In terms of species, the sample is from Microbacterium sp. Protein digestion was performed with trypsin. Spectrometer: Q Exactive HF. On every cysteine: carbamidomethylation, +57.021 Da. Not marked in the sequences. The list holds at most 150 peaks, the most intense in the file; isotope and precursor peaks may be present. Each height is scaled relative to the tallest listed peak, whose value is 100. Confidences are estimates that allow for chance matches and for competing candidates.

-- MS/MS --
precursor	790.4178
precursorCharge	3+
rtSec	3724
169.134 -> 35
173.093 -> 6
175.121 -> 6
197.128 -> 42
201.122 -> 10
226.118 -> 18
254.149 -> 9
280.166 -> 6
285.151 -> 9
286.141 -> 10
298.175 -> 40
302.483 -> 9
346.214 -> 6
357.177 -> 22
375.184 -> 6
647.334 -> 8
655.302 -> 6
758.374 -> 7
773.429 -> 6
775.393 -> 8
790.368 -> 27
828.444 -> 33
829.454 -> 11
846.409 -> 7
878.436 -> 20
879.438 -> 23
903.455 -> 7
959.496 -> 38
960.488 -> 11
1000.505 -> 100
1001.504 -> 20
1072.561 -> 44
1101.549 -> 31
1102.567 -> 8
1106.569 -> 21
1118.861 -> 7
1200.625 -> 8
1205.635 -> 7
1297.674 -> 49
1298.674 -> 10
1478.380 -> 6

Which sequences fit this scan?
TADKLGEIMLPVTPQQTAEAQK
Confidence: 99%

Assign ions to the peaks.
169.134 → PV-CO internal
173.093 → b2+
197.128 → PV internal
201.122 → VT internal
226.118 → PQ internal
280.166 → PVT-H2O internal
285.151 → b6-NH3++
298.175 → PVT internal
346.214 → y3+
647.334 → y6+
655.302 → PQQTAE internal
758.374 → y7-NH3+
775.393 → y7+
828.444 → b8+
829.454 → b8+ M+1
903.455 → y8+
959.496 → b9+
1000.505 → y9+
1001.504 → y9+ M+1
1072.561 → b10+
1101.549 → y10+
1200.625 → y11+
1297.674 → y12+
1298.674 → y12+ M+1

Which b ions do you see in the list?
b2, b8, b9 and b10.

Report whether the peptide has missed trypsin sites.
Total missed: 1 (after K4).

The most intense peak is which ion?
That peak, m/z 1000.505, is y9+: the last 9 residues (PQQTAEAQK), charge 1+.